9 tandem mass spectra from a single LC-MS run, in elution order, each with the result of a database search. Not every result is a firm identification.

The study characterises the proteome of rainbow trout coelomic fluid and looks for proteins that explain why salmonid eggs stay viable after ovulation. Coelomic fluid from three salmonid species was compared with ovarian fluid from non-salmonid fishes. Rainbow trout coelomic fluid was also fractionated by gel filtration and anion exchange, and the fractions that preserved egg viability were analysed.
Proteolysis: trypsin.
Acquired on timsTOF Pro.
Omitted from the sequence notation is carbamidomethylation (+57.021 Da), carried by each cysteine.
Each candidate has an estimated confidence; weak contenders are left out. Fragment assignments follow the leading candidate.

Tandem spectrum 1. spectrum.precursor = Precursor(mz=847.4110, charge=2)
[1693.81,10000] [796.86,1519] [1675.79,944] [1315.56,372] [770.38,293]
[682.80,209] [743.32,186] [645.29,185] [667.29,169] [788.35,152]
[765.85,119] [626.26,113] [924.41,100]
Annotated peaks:
  770.38 b6
  667.29 b11++
  1315.56 b11-H2O
  765.85 b13-NH3++
  1693.81 parent
Matches:
  ERDQLQTSCNTLTK, probability 60%

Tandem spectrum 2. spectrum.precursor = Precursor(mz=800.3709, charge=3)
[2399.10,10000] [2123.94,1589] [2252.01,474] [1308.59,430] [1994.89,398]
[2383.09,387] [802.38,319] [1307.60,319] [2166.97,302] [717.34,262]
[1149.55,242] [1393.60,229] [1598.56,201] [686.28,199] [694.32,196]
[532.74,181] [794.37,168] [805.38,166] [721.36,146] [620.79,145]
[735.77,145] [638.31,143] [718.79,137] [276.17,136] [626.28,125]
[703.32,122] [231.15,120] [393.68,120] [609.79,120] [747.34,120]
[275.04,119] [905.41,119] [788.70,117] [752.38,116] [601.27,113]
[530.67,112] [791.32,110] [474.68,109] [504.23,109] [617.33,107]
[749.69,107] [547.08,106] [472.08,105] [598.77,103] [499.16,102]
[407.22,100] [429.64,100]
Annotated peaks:
  504.23 y9++
  532.74 y10++ +G
  747.34 y14++
  905.41 y17++ +QST
  1994.89 y19 +GQ
  2123.94 y20 +E
  2252.01 y21 +K
  276.17 b2 +FK
  805.38 b7
  1149.55 b11
  703.32 y6-NH3
  794.37 parent-H2O+++
  2399.10 parent
Matches:
  FKEGQQSTVSGWGGTENKDESK, probability 90%

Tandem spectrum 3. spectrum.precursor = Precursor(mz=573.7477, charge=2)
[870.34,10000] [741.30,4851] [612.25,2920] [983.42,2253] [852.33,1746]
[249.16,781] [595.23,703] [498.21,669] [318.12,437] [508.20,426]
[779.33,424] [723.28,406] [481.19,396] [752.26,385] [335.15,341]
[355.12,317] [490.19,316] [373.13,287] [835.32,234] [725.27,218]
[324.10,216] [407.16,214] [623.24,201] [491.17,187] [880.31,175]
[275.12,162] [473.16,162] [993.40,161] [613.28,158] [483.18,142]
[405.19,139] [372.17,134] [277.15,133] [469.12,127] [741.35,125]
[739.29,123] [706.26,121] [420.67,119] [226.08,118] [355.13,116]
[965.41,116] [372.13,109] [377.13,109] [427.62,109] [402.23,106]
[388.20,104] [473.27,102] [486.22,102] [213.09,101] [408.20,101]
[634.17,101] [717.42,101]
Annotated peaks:
  335.15 y2 +CR
  498.21 y3 +Y
  612.25 y4 +N
  741.30 y5 +E
  870.34 y6 +E
  983.42 y7 +L
  277.15 b2 +YL
  318.12 y2-NH3
  481.19 y3-NH3
  595.23 y4-NH3
  723.28 y5-H2O
  852.33 y6-H2O
  965.41 y7-H2O
  249.16 a2
  324.10 internal YC
  372.17 internal LEE
  373.13 internal EEN
  407.16 internal ENY
  486.22 internal LEEN
Matches:
  YLEENYCR, probability 99%

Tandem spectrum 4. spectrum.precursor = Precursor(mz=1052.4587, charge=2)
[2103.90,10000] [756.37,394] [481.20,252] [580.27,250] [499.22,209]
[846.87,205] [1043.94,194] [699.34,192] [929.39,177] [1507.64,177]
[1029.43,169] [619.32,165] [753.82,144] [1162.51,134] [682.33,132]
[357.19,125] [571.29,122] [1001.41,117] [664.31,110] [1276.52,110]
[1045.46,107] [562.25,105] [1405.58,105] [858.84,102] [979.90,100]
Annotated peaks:
  619.32 y6
  756.37 y7 +H
  1276.52 y12
  1405.58 y13 +E
  753.82 y14++ +T
  846.87 y16++ +SV
  499.22 b4
  699.34 b6 +VT
  481.20 b4-H2O
  580.27 b5-H2O
  1043.94 parent-NH3++
  2103.90 parent
Matches:
  FTYSVTEDGCTSHTGAWGK, probability 90%

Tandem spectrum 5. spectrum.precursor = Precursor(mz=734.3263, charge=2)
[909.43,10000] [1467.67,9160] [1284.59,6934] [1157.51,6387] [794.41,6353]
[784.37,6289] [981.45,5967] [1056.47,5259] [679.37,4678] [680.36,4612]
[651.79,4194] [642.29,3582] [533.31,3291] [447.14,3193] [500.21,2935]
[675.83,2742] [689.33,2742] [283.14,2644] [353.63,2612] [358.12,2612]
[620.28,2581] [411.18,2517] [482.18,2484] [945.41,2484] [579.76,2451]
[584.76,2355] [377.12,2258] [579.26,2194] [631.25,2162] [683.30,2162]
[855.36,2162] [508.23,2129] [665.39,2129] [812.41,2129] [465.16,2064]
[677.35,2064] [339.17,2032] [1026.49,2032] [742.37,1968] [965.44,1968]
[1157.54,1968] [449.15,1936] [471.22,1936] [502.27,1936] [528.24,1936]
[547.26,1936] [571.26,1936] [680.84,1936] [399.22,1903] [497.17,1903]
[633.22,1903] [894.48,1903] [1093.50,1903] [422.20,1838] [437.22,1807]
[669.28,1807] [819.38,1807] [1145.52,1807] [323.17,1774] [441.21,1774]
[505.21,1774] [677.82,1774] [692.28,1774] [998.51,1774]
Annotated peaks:
  679.37 y6
  794.41 y7 +D
  909.43 y8 +D
  1056.47 y9 +M[+15.9949]
  1157.51 y10 +T
  579.26 y10++
  547.26 y10-CH4SO++
  651.79 y11-H2O++
  283.14 a2
  465.16 internal DDFS
  579.76 y10++ iso1
Matches:
  FYTM[+15.9949]DDFSLNAK, probability 90%

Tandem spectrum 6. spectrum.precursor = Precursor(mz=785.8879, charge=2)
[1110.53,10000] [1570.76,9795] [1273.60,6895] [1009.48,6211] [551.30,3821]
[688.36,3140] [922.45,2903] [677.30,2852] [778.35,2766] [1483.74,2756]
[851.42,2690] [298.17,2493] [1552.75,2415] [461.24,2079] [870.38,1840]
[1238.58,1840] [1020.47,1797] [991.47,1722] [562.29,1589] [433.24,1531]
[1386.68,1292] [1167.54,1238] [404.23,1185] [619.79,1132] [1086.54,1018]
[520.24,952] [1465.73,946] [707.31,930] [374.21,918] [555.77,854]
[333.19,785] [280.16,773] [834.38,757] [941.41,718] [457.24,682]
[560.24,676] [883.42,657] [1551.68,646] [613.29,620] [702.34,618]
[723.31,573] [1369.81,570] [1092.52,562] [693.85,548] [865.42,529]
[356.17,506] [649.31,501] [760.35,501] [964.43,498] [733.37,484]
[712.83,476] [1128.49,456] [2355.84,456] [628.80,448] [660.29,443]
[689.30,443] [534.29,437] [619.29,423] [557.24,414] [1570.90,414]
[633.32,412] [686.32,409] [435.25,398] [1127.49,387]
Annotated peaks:
  333.19 y2 +WK
  404.23 y3 +A
  551.30 y4 +F
  688.36 y5 +H
  851.42 y6 +Y
  922.45 y7 +A
  1009.48 y8 +S
  1110.53 y9 +T
  555.77 y9++
  1273.60 y10 +Y
  1386.68 y11 +L
  693.85 y11++
  1483.74 y12 +P
  298.17 b3 +SPL
  461.24 b4 +Y
  562.29 b5 +T
  649.31 b6 +S
  883.42 b8 +AY
  1020.47 b9 +H
  1167.54 b10 +F
  1238.58 b11 +A
  619.79 b11++
  712.83 b12++ +W
  834.38 y6-NH3
  991.47 y8-H2O
  1092.52 y9-H2O
  628.80 y10-NH3++
  1465.73 y12-H2O
  733.37 y12-H2O++
  280.16 b3-H2O
  702.34 b7-H2O
  865.42 b8-H2O
  433.24 a4
  1570.76 parent
  356.17 internal HFA
  374.21 internal PLY
  633.32 internal PLYTSA
Matches:
  SPLYTSAYHFAWK, probability 99%

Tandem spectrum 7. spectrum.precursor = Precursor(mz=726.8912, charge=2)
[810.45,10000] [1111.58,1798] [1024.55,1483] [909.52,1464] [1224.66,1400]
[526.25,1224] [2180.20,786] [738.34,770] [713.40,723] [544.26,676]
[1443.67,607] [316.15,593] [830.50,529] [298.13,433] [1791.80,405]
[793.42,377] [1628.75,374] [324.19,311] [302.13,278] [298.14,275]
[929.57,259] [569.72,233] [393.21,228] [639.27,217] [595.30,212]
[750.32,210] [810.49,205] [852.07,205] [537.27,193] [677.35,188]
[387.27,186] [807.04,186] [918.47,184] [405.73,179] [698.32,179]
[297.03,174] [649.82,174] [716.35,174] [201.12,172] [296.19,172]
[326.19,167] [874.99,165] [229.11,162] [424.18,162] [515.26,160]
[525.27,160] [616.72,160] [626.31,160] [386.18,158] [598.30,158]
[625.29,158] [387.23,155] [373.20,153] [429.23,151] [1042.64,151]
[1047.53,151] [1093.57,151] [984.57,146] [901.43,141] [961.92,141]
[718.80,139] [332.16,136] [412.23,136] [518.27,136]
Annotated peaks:
  387.27 y3 +IVR
  713.40 y5 +YY
  810.45 y6 +P
  405.73 y6++
  909.52 y7 +V
  1024.55 y8 +D
  1111.58 y9 +S
  1224.66 y10 +I
  229.11 b2 +EV
  429.23 b4 +IS
  544.26 b5 +D
  793.42 y6-NH3
  1093.57 y9-H2O
  324.19 b3-H2O
  526.25 b5-H2O
  201.12 a2
  298.14 internal ISD-H2O
  302.13 internal SDV
  316.15 internal ISD
  424.18 internal PYY
  537.27 internal PYYI
Matches:
  EVISDVPYYIVR, probability 99%

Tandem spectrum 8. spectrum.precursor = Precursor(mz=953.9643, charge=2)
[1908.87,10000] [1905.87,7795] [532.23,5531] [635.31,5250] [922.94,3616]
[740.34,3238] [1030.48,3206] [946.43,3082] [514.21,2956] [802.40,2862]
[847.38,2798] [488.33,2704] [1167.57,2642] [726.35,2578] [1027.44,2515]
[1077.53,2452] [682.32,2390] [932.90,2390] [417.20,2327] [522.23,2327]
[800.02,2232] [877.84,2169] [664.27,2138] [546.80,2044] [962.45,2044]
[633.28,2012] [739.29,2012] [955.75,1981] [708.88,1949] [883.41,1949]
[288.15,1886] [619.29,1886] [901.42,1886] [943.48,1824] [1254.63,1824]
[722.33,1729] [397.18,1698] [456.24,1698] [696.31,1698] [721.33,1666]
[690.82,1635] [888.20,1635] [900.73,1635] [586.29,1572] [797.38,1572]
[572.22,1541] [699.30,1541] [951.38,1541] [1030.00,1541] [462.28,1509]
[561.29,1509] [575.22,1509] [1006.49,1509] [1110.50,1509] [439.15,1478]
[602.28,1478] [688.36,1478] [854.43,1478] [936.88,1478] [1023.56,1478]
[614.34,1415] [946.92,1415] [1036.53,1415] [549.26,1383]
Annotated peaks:
  522.23 y4
  1006.49 y8
  1077.53 y9 +A
  688.36 y12++ +QGL
  802.40 y14++ +LD
  417.20 b4
  532.23 b5 +D
  901.42 b9
  1030.48 b10 +E
  514.21 b5-H2O
  699.30 b7-H2O
  883.41 b9-H2O
Matches:
  STDLDQGLAEELLQCSK, probability 90%

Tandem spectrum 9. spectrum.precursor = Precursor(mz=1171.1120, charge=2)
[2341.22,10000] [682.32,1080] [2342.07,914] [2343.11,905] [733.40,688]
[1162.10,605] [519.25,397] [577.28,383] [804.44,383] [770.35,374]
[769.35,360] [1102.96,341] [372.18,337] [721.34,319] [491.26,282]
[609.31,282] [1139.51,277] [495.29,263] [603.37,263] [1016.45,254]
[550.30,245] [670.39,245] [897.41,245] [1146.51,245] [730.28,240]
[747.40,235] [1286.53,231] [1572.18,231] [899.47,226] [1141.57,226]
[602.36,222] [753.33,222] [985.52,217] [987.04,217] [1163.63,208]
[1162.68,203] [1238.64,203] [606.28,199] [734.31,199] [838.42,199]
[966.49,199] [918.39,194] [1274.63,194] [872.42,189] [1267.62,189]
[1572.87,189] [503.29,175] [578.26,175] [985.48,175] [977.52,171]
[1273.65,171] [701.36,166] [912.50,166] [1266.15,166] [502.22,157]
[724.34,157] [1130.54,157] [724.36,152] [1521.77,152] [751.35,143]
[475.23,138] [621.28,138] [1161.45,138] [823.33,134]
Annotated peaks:
  503.29 y5
  602.36 y6 +V
  733.40 y7 +M
  804.44 y8 +A
  1572.87 y16
  985.52 y19++ +FYS
  372.18 b4
  519.25 b5 +F
  682.32 b6 +Y
  769.35 b7 +S
  751.35 b7-H2O
  491.26 a5
  1162.10 parent-H2O++
  2341.22 parent
Matches:
  TGNVFYSPLSISSALAMVSLGAR, probability 90%